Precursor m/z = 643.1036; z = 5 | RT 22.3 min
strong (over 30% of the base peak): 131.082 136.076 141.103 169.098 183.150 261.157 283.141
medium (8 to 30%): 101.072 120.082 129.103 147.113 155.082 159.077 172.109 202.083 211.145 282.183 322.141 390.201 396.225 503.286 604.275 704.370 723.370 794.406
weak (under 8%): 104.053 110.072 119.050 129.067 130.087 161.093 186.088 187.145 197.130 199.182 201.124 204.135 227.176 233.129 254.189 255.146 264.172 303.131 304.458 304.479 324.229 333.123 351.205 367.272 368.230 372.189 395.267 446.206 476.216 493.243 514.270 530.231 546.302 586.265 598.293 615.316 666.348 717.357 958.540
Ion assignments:
m/z 101.072: Q immonium
m/z 104.053: M immonium
m/z 120.082: F immonium
m/z 129.067: int AG
m/z 129.103: y(1)-H2O
m/z 130.087: y(1)-NH3
m/z 131.082: y(3) 2+
m/z 136.076: Y immonium
m/z 141.103: a(2)
m/z 147.113: y(1)
m/z 155.082: int PG
m/z 159.077: int SA
m/z 169.098: b(2)
m/z 183.150: int PI-CO
m/z 186.088: int GQ
m/z 199.182: int IL-CO
m/z 201.124: int LS
m/z 202.083: int SN
m/z 204.135: y(2)
m/z 211.145: int PI
m/z 227.176: int IL
m/z 254.189: a(3)
m/z 261.157: y(3)
m/z 264.172: b(3)-H2O
m/z 282.183: b(3)
m/z 283.141: int PGQ
m/z 303.131: int TSN
m/z 322.141: int SAY
m/z 324.229: int PIL
m/z 367.272: a(4)
m/z 372.189: y(4)-H2O
m/z 390.201: y(4)
m/z 395.267: b(4)
m/z 396.225: int PGQI
m/z 446.206: int YPGQ
m/z 493.243: b(10)-NH3 2+
m/z 503.286: y(5)
m/z 666.348: y(6)
m/z 723.370: y(7)
m/z 794.406: y(8)
Candidates:
1. APILSDSSCKSAYPGQITSNM[+15.9949]FCAGYLEGGK (prob. 70%)
2. APILSDSSCKSAYP[+15.9949]GQITSNMFCAGYLEGGK (prob. 15%)
Taxon: Bos taurus

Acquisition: Material from Dolichospermum flos-aquae 04-10 was analysed. Conditions of this sample: material: purified gas vesicles; treatment: cross-linker DSSO. Proteins were subjected to digestion with trypsin. Measured on Q Exactive HF (HCD).